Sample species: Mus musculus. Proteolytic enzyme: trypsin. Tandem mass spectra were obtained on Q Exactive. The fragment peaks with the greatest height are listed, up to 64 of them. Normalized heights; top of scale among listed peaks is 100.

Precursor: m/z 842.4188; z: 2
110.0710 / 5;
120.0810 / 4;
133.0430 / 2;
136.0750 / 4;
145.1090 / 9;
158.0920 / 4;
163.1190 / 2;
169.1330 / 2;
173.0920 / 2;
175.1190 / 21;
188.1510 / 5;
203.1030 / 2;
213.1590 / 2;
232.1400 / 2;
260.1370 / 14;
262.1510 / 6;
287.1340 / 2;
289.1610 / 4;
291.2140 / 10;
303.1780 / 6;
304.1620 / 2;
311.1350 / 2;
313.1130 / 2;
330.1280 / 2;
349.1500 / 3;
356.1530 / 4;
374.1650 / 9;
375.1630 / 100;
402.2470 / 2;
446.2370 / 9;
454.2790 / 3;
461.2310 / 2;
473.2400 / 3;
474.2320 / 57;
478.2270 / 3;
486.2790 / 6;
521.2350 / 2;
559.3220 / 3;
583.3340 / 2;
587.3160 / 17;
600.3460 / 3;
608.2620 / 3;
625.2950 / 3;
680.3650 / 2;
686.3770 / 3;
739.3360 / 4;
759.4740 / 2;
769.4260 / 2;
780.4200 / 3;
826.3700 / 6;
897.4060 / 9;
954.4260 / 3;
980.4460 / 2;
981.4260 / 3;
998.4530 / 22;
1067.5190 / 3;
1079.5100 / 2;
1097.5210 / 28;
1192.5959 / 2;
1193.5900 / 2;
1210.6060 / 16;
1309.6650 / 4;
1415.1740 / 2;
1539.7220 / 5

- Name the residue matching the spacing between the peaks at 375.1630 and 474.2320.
  A residue mass of 99.0684, that of valine (V), matches the observed gap of 99.0690.

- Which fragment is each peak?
  120.0810,imm F
145.1090,tag ion
158.0920,y1-NH3
173.0920,int. TA
175.1190,y1
213.1590,int. VI
232.1400,a1
260.1370,b1
287.1340,y2-NH3
304.1620,y2
349.1500,int. SNF
374.1650,y3-NH3
375.1630,b2
446.2370,a3
474.2320,b3
478.2270,y4
559.3220,a4
587.3160,b4
608.2620,y5-NH3
625.2950,y5
739.3360,y6
769.4260,b6-H2O
826.3700,y7
897.4060,y8
980.4460,y9-H2O
981.4260,y9-NH3
998.4530,y9
1079.5100,y10-H2O
1097.5210,y10
1192.5959,y11-H2O
1193.5900,y11-NH3
1210.6060,y11
1309.6650,y12

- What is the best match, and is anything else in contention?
  [+144.1021]-DDVIVTASNFSSER [0.99]

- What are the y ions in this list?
  y1, y2, y4, y5, y6, y7, y8, y9, y10, y11 and y12.

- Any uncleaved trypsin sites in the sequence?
  No.

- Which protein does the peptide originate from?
  GTP-binding protein 1 (Gtpbp1, O08582), residues 345 to 358.

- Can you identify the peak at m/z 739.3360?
  The ion at m/z 739.3360 is y6, corresponding to the last 6 residues (NFSSER), charge 1+.